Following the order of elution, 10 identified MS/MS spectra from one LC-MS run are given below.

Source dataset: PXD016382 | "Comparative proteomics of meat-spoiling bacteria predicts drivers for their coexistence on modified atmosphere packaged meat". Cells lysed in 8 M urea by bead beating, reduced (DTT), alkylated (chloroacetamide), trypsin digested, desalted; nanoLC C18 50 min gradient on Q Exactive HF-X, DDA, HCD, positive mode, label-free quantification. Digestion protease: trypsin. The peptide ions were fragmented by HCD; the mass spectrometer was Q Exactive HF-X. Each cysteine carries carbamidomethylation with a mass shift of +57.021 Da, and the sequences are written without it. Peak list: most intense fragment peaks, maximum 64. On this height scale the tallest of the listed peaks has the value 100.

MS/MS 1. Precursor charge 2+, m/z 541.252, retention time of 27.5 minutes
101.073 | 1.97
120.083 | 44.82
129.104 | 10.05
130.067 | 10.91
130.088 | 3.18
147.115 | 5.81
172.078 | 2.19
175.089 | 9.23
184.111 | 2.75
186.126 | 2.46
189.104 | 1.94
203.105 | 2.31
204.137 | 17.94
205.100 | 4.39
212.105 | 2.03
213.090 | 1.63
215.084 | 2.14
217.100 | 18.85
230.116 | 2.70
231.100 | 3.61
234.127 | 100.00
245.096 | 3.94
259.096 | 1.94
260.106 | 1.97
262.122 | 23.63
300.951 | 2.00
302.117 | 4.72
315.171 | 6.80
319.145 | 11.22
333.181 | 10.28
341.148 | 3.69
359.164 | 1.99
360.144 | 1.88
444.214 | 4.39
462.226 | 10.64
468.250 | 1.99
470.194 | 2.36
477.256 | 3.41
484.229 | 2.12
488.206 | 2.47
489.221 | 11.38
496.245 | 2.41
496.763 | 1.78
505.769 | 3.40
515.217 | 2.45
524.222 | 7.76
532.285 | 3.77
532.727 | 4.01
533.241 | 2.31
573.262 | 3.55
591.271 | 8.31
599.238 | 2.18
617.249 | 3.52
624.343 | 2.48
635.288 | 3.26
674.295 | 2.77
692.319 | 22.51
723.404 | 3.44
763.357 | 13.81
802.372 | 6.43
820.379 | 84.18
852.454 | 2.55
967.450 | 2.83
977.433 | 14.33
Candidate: NFGATEEEGK, probability 99%
Annotation: Imm-F 120.083; y1-H2O 129.104; y1-NH3 130.088; y1 147.115; y2-H2O 186.126; int(TE-CO) 203.105; y2 204.137; int(FG) 205.100; int(GAT-H2O) 212.105; int(TE-H2O) 213.090; int(GAT) 230.116; int(TE) 231.100; a2 234.127; b2-NH3 245.096; int(EE) 259.096; b2 262.122; b3-NH3 302.117; y3-H2O 315.171; b3 319.145; y3 333.181; int(GATE) 359.164; int(TEE) 360.144; y4-H2O 444.214; y4 462.226; y9++ 484.229; y5-H2O 573.262; y5 591.271; y6 692.319; y7 763.357; y8-H2O 802.372; y8 820.379; y9 967.450

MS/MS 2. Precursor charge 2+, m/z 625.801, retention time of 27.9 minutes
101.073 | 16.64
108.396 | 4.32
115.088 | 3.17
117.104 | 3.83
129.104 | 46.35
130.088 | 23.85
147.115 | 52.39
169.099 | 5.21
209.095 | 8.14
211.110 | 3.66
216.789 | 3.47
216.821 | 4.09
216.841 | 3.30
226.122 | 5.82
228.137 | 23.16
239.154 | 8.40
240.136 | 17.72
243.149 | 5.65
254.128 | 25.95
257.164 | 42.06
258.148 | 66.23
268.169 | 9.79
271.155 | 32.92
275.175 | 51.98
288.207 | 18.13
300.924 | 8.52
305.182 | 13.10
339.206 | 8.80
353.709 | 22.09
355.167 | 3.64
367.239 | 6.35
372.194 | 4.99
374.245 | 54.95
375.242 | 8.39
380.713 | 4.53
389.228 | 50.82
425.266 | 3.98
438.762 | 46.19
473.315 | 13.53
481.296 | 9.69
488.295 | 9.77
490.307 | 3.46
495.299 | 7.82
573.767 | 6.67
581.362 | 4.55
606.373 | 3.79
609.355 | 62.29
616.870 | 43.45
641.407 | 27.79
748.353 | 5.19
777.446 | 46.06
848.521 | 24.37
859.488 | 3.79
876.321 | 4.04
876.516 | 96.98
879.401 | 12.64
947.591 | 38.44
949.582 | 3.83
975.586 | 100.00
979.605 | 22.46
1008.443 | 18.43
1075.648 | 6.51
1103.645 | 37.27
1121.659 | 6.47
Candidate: NKEMTEDDLR, probability 90%
Species: Carnobacterium divergens
Annotation: b2-NH3 226.122; b2 243.149; y2 288.207; b3-NH3 355.167; b3 372.194; y6 748.353; y7 879.401; y8 1008.443
Likely also present: NRPIQPAVVQK (2+, m/z 625.38): y1 147.115; b2 271.155; y2 275.175; y3 374.245; y4 473.315; b4 481.296; b5 609.355; y6 641.407; b7 777.446; b8 876.516; b9 975.586; y9 979.605; b10 1103.645

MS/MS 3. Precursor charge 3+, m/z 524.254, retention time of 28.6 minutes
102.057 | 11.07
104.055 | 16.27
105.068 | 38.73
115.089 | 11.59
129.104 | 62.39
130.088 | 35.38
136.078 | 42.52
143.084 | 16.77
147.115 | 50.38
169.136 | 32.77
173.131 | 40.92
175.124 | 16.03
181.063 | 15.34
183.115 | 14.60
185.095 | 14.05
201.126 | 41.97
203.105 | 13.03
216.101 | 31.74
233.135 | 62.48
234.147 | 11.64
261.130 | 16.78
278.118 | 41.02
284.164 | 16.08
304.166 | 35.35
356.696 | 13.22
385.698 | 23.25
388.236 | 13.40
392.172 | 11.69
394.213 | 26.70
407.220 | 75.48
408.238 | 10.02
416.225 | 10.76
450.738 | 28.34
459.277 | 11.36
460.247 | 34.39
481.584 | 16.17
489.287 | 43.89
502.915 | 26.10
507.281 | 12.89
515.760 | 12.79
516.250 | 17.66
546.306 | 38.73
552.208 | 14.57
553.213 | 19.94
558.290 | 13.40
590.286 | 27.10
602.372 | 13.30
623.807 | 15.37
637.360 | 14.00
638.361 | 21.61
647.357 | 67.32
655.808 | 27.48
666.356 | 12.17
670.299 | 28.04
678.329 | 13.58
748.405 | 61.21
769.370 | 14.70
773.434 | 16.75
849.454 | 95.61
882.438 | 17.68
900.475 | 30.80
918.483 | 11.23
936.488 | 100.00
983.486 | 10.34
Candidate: SQAAETTSEFDKEK, probability 90%
Species: Carnobacterium divergens
Annotation: Imm-E 102.057; y1-H2O 129.104; y1-NH3 130.088; y1 147.115; b2 216.101; y5 666.356; y12++ 678.329; y7 882.438; y8 983.486

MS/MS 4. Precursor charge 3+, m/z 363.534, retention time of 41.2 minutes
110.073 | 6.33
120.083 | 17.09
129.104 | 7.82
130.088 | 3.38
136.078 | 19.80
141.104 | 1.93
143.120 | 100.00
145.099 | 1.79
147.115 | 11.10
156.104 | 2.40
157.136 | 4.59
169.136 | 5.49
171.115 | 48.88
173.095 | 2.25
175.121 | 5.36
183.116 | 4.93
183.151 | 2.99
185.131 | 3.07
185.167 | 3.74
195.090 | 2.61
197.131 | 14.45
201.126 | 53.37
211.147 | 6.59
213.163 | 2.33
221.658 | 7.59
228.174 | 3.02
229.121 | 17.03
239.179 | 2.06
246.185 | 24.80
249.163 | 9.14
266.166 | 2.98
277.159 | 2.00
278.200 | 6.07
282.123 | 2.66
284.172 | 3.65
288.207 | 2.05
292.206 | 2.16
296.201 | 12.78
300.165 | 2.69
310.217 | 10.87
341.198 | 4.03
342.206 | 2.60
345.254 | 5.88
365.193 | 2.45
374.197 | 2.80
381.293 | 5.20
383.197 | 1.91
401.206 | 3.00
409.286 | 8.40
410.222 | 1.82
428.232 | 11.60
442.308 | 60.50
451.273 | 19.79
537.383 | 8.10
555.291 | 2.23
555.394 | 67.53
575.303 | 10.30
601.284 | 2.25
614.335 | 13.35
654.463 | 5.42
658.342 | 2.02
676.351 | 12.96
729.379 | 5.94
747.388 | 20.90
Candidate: IDIATFSGHK, probability 99%
Annotation: Imm-H 110.073; Imm-F 120.083; y1-H2O 129.104; y1-NH3 130.088; y1 147.115; a2 201.126; b2 229.121; y2-H2O 266.166; int(SGH) 282.123; y2 284.172; y3 341.198; b3 342.206; y7-H2O++ 365.193; y7++ 374.197; int(DIAT) 401.206; y4-H2O 410.222; y4 428.232; y5 575.303; y6-H2O 658.342; y6 676.351; y7-H2O 729.379; y7 747.388

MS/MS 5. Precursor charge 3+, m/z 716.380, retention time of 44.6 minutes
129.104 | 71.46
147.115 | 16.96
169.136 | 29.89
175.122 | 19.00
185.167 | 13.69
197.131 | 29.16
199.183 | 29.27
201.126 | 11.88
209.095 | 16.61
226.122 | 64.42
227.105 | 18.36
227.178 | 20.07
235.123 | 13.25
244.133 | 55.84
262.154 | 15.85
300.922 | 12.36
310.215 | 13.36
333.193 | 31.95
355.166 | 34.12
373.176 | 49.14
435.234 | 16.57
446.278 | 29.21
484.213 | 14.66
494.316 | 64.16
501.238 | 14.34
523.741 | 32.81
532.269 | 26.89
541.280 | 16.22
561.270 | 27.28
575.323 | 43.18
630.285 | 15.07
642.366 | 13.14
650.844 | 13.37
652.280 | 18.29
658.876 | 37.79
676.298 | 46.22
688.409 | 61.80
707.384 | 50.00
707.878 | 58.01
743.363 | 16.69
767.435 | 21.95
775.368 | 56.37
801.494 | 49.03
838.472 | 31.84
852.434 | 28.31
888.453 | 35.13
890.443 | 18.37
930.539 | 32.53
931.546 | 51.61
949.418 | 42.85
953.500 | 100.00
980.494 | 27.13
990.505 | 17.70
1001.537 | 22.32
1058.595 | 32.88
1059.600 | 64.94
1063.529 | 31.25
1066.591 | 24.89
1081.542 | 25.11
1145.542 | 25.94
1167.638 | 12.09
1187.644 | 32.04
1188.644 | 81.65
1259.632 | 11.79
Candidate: ILTHGGSADQTIDACLPHLK, probability 90%
Species: Carnobacterium divergens
Annotation: y1-H2O 129.104; y1 147.115; a2 199.183; b2 227.178; b3-H2O 310.215; y4 494.316; b11-H2O++ 532.269; b11++ 541.280; y6 767.435; y7 838.472; b9 852.434; y8 953.500; b10 980.494; b11-H2O 1063.529; y9 1066.591; b11 1081.542; y10 1167.638

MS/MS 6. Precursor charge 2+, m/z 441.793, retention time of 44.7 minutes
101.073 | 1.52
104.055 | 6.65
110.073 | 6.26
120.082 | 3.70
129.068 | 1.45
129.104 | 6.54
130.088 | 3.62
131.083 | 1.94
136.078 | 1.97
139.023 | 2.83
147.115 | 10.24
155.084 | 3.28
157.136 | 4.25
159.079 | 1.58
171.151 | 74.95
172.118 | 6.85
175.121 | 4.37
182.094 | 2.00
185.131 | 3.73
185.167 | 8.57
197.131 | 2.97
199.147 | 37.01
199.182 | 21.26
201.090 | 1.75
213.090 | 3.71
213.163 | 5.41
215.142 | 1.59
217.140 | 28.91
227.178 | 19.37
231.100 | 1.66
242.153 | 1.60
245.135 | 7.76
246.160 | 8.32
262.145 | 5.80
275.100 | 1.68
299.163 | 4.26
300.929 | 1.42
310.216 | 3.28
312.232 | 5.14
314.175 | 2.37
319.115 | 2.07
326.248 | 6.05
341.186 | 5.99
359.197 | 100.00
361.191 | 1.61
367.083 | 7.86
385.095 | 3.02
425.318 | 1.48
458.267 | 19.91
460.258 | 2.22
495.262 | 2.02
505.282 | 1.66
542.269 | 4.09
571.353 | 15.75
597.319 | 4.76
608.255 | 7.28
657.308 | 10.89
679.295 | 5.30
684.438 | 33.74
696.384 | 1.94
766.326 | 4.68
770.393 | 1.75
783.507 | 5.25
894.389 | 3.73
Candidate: VVILVPDK, probability 99%
Species: Carnobacterium divergens
Annotation: y1-H2O 129.104; y1-NH3 130.088; y1 147.115; a2 171.151; int(VI-CO) 185.167; int(VP) 197.131; b2 199.147; int(IL-CO) 199.182; int(PD) 213.090; int(VI) 213.163; int(IL) 227.178; y2 262.145; int(LVP) 310.216; b3 312.232; int(VIL) 326.248; y3-H2O 341.186; y3 359.197; b4 425.318; y4 458.267; y5 571.353; y6 684.438; y7 783.507

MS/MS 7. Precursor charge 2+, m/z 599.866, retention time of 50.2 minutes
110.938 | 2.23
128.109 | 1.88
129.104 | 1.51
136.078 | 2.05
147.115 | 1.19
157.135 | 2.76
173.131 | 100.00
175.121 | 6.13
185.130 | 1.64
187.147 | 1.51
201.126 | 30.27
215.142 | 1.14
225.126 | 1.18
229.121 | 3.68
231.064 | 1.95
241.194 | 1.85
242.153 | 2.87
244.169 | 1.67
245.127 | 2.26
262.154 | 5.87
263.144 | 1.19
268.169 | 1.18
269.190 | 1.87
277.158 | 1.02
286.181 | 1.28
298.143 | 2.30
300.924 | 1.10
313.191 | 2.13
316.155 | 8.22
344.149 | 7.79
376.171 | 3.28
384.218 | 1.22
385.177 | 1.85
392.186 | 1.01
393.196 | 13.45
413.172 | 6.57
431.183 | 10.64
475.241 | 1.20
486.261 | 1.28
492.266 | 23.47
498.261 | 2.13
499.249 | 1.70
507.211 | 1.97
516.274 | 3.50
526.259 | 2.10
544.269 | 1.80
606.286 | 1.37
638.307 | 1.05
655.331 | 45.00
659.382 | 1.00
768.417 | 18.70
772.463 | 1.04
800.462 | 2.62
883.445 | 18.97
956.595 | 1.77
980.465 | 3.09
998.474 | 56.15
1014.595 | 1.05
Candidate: AITLSIPGTTPK, probability 90%
Annotation: y1-H2O 129.104; y1 147.115; a2 157.135; b2 185.130; y2 244.169; b3-H2O 268.169; b3 286.181; y5-NH3 486.261; y8 800.462; y10 1014.595
Likely also present: SLDDLYVMSR (2+, m/z 599.80): y1 175.121; b2 201.126; y2 262.154; b3 316.155; y3 393.196; b4 431.183; y4 492.266; b5 544.269; y5 655.331; y6 768.417; y7 883.445; y8 998.474

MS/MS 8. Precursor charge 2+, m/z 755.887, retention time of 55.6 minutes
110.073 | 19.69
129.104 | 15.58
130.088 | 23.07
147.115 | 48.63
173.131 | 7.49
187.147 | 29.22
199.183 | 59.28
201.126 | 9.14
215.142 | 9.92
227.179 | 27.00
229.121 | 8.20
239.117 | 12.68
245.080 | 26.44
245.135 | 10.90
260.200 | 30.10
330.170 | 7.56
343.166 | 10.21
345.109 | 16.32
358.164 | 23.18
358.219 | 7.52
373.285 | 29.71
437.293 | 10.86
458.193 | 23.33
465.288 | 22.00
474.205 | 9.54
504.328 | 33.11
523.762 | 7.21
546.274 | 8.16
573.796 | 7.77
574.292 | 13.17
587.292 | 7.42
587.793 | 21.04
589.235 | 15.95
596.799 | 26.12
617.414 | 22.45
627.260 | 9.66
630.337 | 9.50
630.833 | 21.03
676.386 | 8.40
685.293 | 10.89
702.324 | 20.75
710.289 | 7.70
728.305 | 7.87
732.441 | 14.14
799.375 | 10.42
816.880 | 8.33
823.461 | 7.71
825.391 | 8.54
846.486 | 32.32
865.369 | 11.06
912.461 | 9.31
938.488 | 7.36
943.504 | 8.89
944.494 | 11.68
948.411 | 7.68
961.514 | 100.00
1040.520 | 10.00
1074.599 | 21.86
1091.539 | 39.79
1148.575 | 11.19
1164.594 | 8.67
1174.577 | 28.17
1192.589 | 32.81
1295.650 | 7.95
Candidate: DELIQLSELCYK, probability 90%
Annotation: y1-H2O 129.104; y1-NH3 130.088; y1 147.115; b2 245.080; a3 330.170; b3 358.164; y6 799.375; y7 912.461; y8 1040.520

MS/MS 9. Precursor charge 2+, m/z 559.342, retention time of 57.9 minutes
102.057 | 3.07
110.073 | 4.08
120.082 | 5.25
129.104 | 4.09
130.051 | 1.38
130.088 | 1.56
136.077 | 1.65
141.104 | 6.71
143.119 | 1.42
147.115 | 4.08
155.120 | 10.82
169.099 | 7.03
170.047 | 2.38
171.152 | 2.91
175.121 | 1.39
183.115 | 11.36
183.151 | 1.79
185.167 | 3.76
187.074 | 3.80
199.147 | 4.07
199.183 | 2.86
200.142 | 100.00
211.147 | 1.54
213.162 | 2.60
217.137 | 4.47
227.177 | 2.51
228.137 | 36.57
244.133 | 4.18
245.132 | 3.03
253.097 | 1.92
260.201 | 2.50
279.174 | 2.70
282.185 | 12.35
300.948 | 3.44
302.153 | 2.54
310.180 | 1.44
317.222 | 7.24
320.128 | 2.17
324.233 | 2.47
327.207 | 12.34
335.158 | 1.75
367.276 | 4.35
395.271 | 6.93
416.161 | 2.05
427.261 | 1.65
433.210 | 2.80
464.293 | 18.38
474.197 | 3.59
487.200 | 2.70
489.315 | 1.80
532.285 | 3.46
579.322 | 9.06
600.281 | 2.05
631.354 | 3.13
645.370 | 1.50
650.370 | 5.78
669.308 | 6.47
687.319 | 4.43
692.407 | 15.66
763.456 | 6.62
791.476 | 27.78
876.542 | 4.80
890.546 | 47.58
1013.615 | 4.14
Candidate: NIVVIDFGLK, probability 99%
Species: Carnobacterium divergens
Annotation: Imm-F 120.082; y1-H2O 129.104; y1-NH3 130.088; y1 147.115; int(VV-CO) 171.152; int(IV-CO) 185.167; int(VV) 199.147; a2 200.142; int(IV) 213.162; b2 228.137; y2 260.201; b3-NH3 310.180; y3 317.222; int(DFG) 320.128; b3 327.207; int(VVID) 427.261; int(IDFG) 433.210; y4 464.293; y5 579.322; y6 692.407; y7 791.476; y8 890.546

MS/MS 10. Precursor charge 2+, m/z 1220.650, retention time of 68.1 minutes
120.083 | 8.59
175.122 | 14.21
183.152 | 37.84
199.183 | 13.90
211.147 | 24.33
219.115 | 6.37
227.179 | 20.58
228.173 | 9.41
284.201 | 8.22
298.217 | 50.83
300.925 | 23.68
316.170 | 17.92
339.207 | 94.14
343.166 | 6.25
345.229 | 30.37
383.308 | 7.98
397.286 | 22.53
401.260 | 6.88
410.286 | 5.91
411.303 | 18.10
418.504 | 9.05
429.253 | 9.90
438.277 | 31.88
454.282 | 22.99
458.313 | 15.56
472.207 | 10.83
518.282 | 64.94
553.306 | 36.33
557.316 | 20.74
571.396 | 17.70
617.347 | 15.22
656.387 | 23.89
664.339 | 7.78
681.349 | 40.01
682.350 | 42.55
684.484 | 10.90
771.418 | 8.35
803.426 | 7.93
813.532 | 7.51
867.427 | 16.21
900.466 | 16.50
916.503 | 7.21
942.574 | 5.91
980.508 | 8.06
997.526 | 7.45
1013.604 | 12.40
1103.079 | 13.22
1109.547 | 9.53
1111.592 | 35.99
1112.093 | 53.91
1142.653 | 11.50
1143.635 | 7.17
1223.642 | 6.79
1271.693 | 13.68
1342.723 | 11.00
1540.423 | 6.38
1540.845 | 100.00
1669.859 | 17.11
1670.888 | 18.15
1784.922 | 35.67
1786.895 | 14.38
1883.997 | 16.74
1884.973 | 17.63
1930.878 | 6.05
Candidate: FAPIQVDEPTAEEAEEILLGLR, probability 99%
Annotation: Imm-F 120.083; y1 175.122; b2 219.115; int(LLG) 284.201; b3 316.170; int(PIQ) 339.207; int(QVD) 343.166; y3 345.229; int(ILLG) 397.286; a4 401.260; b4 429.253; int(PIQV) 438.277; y4 458.313; int(QVDE) 472.207; int(PIQVD) 553.306; b5 557.316; y5 571.396; b6 656.387; int(PIQVDE) 682.350; y6 684.484; b7 771.418; y7 813.532; b8 900.466; y8 942.574; y18-H2O++ 997.526; y9 1013.604; y20-NH3++ 1103.079; y20++ 1111.592; y20++ isotope 1112.093; y10 1142.653; y11 1271.693; y12 1342.723; y14 1540.845; y15 1669.859; y16 1784.922; y17 1883.997
Likely also present: IIALVSDDFEDLELWYPVM[+15.9949]R (2+, m/z 1220.63): b2 227.179; b3 298.217; b4 411.303; y4 518.282; y5 681.349; y6 867.427; y7 980.508; y15 1930.878